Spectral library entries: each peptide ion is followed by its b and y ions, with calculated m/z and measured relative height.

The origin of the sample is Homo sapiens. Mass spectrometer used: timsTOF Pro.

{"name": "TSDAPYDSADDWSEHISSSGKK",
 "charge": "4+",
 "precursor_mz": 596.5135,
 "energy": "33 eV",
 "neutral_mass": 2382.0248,
 "peaks": [[472.204, 0.376, "b5"], [506.293, 0.816, "y5"], [593.325, 0.633, "y6"], [706.409, 0.605, "y7"], [738.342, 0.908, "y13++"], [750.294, 1.000, "b7"], [837.326, 0.202, "b8"], [843.468, 0.725, "y8"], [874.890, 0.468, "y16++"], [908.363, 0.697, "b9"]]}

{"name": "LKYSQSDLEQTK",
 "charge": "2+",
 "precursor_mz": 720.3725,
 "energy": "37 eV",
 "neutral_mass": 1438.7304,
 "peaks": [[242.186, 0.958, "b2"], [405.250, 1.000, "b3"], [505.262, 0.521, "y4"], [618.346, 0.677, "y5"], [620.340, 0.917, "b5"], [733.373, 0.698, "y6"], [820.405, 0.802, "y7"], [822.399, 0.708, "b7"], [935.483, 0.552, "b8"], [1035.495, 0.490, "y9"], [1064.526, 0.917, "b9"], [1192.584, 0.385, "b10"], [1198.559, 0.521, "y10"]]}

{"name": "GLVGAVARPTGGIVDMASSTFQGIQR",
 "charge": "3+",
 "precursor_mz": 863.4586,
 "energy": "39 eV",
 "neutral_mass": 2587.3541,
 "peaks": [[303.178, 0.357, "y2"], [398.240, 0.458, "b5"], [473.283, 0.249, "y4"], [490.288, 0.040, "b11++"], [497.308, 0.289, "b6"], [568.345, 0.213, "b7"], [575.341, 0.663, "b13++"], [601.342, 0.261, "y5"], [624.875, 0.173, "b14++"], [682.388, 0.349, "b15++"], [724.446, 1.000, "b8"], [748.410, 0.385, "y6"], [783.427, 0.341, "b17++"], [826.943, 0.273, "b18++"], [849.458, 0.345, "y7"], [922.547, 0.036, "b10"], [936.490, 0.257, "y8"], [979.568, 0.193, "b11"], [1011.015, 0.261, "y19++"], [1023.522, 0.253, "y9"], [1036.590, 0.197, "b12"], [1058.546, 0.088, "b22++"], [1094.559, 0.205, "y10"], [1096.068, 0.426, "y21++"], [1131.587, 0.325, "y22++"], [1143.599, 0.261, "b24++"], [1149.674, 0.072, "b13"], [1160.097, 0.293, "y23++"], [1207.628, 0.285, "b25++"], [1209.632, 0.297, "y24++"], [1225.599, 0.112, "y11"], [1248.742, 0.193, "b14"], [1340.626, 0.092, "y12"], [1363.769, 0.245, "b15"], [1439.695, 0.193, "y13"]]}

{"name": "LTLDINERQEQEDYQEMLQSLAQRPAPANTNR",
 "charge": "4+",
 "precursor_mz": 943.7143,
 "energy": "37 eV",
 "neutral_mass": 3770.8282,
 "peaks": [[443.250, 0.851, "b4"], [556.334, 0.280, "b5"], [562.800, 0.770, "y10++"], [598.318, 0.721, "y11++"], [654.860, 0.584, "y12++"], [672.342, 0.534, "y6"], [698.376, 0.721, "y13++"], [735.365, 0.366, "b12++"], [762.406, 0.565, "y14++"], [818.948, 0.646, "y15++"], [840.432, 0.484, "y8"], [874.410, 0.261, "b14++"], [884.468, 1.000, "y16++"], [938.440, 0.677, "b15++"], [948.989, 0.428, "y17++"], [1002.961, 0.665, "b16++"], [1013.018, 0.696, "y18++"], [1068.481, 0.522, "b17++"], [1083.579, 0.211, "b9"], [1094.550, 0.428, "y19++"], [1289.110, 0.075, "b21++"]]}

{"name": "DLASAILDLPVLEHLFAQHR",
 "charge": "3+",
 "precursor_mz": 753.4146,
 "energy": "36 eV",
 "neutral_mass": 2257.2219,
 "peaks": [[229.118, 0.333, "b2"], [300.155, 0.471, "b3"], [312.178, 0.418, "y2"], [387.187, 0.742, "b4"], [440.236, 0.284, "y3"], [454.746, 0.453, "y7++"], [458.225, 0.236, "b5"], [511.274, 0.160, "y4"], [571.309, 0.609, "b6"], [575.809, 1.000, "y9++"], [658.342, 0.213, "y5"], [673.870, 0.324, "y11++"], [684.393, 0.289, "b7"], [730.412, 0.640, "y12++"], [771.426, 0.476, "y6"], [787.926, 0.387, "y13++"], [844.468, 0.307, "y14++"], [901.010, 0.240, "y15++"], [908.485, 0.324, "y7"], [912.504, 0.156, "b9"], [936.528, 0.142, "y16++"], [980.044, 0.405, "y17++"], [1015.563, 0.436, "y18++"], [1037.528, 0.382, "y8"], [1150.612, 0.191, "y9"], [1346.733, 0.236, "y11"]]}

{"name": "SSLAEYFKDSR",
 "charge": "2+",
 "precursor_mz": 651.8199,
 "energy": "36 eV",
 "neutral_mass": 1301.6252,
 "peaks": [[262.151, 1.000, "y2"], [652.341, 0.930, "y5"], [815.405, 0.628, "y6"], [944.447, 0.779, "y7"], [1015.484, 0.802, "y8"], [1128.568, 0.488, "y9"]]}

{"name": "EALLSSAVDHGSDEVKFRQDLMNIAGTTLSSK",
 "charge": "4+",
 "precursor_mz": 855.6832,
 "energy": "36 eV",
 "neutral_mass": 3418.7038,
 "peaks": [[314.171, 0.642, "b3"], [321.177, 0.600, "y3"], [382.711, 0.896, "y8++"], [427.255, 0.766, "b4"], [496.275, 0.621, "y10++"], [693.378, 0.435, "y7"], [764.415, 0.414, "y8"], [771.425, 0.586, "b8"], [817.930, 1.000, "y15++"], [893.436, 0.642, "b17++"], [991.542, 0.476, "y10"], [1005.046, 0.310, "y18++"], [1493.732, 0.642, "b28++"]]}

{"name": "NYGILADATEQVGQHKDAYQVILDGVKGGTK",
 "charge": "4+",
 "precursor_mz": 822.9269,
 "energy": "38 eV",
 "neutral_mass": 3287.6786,
 "peaks": [[278.114, 0.808, "b2"], [335.135, 1.000, "b3"], [437.753, 0.349, "y9++"], [448.219, 0.603, "b4"], [490.298, 0.760, "y5"], [561.303, 0.609, "b5"], [589.367, 0.062, "y6"], [646.388, 0.500, "y7"], [761.415, 0.329, "y8"], [782.422, 0.521, "y15++"], [846.470, 0.712, "y16++"], [863.431, 0.616, "b16++"], [874.499, 0.932, "y9"], [914.999, 0.473, "y17++"], [987.583, 0.534, "y10"], [1007.539, 0.568, "y19++"], [1057.074, 0.623, "y20++"], [1102.024, 0.671, "b20++"], [1185.624, 0.699, "y22++"], [1271.667, 0.665, "y24++"], [1364.699, 0.356, "y26++"], [1563.838, 0.336, "y15"]]}